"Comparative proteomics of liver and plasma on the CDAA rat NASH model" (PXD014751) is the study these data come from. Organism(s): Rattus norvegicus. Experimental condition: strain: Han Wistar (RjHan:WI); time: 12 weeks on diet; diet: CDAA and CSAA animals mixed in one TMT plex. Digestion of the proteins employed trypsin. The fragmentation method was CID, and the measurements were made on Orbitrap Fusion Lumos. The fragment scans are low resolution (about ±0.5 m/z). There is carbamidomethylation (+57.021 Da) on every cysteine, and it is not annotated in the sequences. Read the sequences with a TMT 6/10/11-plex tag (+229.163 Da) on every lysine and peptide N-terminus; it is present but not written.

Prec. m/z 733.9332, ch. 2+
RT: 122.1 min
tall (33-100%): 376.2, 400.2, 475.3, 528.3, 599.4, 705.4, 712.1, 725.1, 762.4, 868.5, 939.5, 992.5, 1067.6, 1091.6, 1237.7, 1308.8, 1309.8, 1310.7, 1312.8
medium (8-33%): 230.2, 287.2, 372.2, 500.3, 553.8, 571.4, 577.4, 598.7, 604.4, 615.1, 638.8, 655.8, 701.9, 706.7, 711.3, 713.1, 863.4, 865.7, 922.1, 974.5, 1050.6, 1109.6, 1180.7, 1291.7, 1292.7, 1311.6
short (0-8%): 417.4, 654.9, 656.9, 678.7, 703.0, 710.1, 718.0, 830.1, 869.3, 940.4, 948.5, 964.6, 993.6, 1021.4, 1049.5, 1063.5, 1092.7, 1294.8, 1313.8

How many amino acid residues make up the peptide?
The peptide has 9 residues.

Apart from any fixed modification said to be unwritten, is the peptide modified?
No modification to report.

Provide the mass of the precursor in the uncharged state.
Applying (m/z − 1.00728) × 2 yields 1465.852 Da.

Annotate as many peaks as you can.
ion	m/z
y1	376.2
y2	475.3
y3	604.4
y4	705.4
y5	868.5
y6	939.5
y7	1067.6
y8	1180.7
b1	287.2
b2	400.2
b3	528.3
b4	599.4
b5	762.4
b6	863.4
b7	992.5
b8	1091.6
y7-18	1049.5
y7-17	1050.6
b7-18	974.5
a2	372.2
a3	500.3
a4	571.4
a7	964.6
a8	1063.5
prec-18(2+)	725.1
y5 isotope	869.3
y6 isotope	940.4
b7 isotope	993.6
b8 isotope	1092.7

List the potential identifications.
GLQAYTEVK (confident)

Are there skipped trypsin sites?
No site was missed.